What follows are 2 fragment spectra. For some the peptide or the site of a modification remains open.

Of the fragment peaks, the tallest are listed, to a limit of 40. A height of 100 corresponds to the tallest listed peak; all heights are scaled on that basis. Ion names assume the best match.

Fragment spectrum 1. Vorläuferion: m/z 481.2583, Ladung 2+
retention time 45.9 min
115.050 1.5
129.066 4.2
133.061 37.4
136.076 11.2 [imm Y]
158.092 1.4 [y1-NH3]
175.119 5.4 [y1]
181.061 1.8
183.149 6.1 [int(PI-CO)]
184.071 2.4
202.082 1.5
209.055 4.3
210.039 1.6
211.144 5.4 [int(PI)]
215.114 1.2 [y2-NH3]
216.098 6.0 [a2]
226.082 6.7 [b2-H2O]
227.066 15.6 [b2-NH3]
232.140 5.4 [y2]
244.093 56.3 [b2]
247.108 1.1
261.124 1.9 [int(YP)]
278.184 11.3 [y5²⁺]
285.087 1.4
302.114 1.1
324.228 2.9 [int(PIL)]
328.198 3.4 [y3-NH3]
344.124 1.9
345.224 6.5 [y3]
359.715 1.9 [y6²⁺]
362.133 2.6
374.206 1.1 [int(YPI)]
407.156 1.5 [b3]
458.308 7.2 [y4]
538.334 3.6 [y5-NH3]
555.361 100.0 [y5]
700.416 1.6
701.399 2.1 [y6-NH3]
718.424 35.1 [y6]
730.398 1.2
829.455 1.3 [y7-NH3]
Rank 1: DQYPILGR
ID confidence: uncertain
Runners-up: DQYPLLGR - uncertain

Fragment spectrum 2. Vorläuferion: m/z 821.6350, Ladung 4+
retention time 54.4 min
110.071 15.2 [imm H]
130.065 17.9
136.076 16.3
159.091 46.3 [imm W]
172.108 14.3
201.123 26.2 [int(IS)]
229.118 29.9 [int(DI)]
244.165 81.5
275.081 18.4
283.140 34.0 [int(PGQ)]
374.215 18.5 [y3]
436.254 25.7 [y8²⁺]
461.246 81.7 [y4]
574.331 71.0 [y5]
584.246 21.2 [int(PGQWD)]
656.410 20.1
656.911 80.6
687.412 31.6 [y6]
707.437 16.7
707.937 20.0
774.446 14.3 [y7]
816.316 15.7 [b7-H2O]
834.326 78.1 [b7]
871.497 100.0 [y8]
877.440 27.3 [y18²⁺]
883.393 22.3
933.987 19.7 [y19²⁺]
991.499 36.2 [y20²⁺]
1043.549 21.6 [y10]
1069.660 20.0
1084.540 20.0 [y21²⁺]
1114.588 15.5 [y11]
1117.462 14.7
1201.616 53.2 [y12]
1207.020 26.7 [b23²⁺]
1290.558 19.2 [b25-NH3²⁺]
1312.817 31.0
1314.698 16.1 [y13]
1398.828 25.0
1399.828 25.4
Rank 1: SDDKDSWPGQWDISSAGHISAGDPSLLSAQR
ID confidence: uncertain
Runners-up: SDDKDSWPGQWDISSAGHISAGDPSLISAQR - uncertain

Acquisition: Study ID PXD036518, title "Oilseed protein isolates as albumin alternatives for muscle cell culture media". Alkaline extraction (pH 12.5), acid precipitation (pH 4.5), resolubilization at pH 7.2, 3 kDa ultrafiltration; DTT/IAA, S-trap trypsin digestion; nanoLC C18 100-min gradient, Orbitrap Exploris 480 DDA. Sample conditions: organism: Brassica napus; material: rapeseed protein isolate; extract: alkaline extraction, acid precipitation, soluble at pH 7.2, ultrafiltration 3 kDa. Proteins were digested with trypsin. The mass spectrometer used was Orbitrap Exploris 480, with HCD as the fragmentation method.